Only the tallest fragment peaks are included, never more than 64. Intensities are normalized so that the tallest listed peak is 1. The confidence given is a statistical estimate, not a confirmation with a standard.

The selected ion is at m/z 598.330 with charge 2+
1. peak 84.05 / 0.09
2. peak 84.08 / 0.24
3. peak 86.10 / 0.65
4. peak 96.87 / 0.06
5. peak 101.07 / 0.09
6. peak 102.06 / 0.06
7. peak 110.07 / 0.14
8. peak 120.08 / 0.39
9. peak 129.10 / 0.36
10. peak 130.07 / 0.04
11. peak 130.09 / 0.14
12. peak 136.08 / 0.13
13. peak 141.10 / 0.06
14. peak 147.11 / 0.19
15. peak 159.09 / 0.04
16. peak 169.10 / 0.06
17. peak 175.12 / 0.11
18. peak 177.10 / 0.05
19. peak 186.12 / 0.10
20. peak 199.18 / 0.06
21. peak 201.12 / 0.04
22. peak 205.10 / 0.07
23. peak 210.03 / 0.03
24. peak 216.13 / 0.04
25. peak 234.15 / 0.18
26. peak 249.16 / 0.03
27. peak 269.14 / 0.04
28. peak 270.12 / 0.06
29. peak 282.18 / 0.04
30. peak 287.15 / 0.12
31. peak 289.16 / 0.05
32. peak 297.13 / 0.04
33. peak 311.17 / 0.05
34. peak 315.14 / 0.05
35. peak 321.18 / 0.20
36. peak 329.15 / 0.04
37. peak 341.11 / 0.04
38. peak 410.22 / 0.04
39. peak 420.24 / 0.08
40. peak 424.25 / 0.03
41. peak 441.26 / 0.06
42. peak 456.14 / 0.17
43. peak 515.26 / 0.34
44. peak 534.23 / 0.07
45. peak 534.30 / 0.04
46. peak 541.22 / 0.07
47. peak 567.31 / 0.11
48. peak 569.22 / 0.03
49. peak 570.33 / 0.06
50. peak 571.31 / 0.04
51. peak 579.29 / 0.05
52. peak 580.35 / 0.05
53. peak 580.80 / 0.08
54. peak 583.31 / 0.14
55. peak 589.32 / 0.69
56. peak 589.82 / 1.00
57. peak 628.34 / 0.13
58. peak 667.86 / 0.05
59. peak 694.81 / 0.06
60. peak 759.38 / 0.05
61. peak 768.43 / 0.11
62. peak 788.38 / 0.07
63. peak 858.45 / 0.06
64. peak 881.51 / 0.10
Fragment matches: 84.05 is Imm-Q-NH3, 84.08 is Imm-K-NH3, 86.10 is Imm-L/I, 101.07 is a1, 129.10 is y1-H2O, 130.09 is y1-NH3, 136.08 is Imm-Y, 147.11 is y1, 159.09 is Imm-W, 216.13 is y2-H2O, 234.15 is y2, 287.15 is a2, 297.13 is b2-H2O, 315.14 is b2, 321.18 is y3, 410.22 is b3-H2O, 420.24 is y4, 441.26 is y7(2+), 534.30 is y8(2+), 583.31 is y5, 589.32 is parent-H2O(2+), 589.82 is parent-NH3(2+), 759.38 is b5-NH3, 768.43 is y6, 858.45 is b6-NH3, 881.51 is y7
Suggested sequence: QWLK[Carbamidomethyl]YVSSK
Estimated confidence: 90%
Formula: C56H86N14O15 | Share of listed intensity explained: 62% | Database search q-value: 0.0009 | Protein: 5'-3' exoribonuclease 1 (XRN1, P22147) | Residues: 1096-1104 | Order taken from the database: none

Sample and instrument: Sample source (organism): Saccharomyces cerevisiae. Proteins were cut into peptides with trypsin. Spectra from Q Exactive, fragmentation method HCD.